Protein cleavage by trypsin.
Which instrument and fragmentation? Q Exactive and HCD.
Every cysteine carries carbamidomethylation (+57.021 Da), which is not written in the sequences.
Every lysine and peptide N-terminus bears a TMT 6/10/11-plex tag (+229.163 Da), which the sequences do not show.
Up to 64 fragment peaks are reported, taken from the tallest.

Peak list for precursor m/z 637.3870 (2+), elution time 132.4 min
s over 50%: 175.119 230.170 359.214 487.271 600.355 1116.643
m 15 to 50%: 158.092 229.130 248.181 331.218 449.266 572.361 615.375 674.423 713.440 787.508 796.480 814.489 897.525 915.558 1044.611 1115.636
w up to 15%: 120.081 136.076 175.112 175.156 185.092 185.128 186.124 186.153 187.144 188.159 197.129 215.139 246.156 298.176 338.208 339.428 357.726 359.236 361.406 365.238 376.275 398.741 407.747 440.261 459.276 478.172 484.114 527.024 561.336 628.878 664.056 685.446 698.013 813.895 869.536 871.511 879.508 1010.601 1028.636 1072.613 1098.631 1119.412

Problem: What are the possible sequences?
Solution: EQLLTTIAR - 99%

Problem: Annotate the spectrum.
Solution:
y1+: 175.119
y2+: 246.156
y3+: 359.236
y5+: 561.336
y6+: 674.423
y7+: 787.508
y8+: 915.558
b1+: 359.214
b2+: 487.271
b3+: 600.355
b4+: 713.440
b5+: 814.489
y1-NH3+: 158.092
y2-NH3+: 229.130
b5-H2O+: 796.480
b6-H2O+: 897.525
b7-H2O+: 1010.601
a1+: 331.218
a2+: 459.276
a3+: 572.361
a4+: 685.446
prec-NH3++: 628.878
int IA: 185.128
int LT-CO: 187.144
int LT-H2O: 197.129
int LT: 215.139
cleaved tag: 230.170

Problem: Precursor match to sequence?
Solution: Calculation gives m/z 637.3875, hence an error of -0.8 ppm.

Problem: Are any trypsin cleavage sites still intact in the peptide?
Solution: There are none.

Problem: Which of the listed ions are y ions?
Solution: y1, y2, y3, y5, y6, y7 and y8.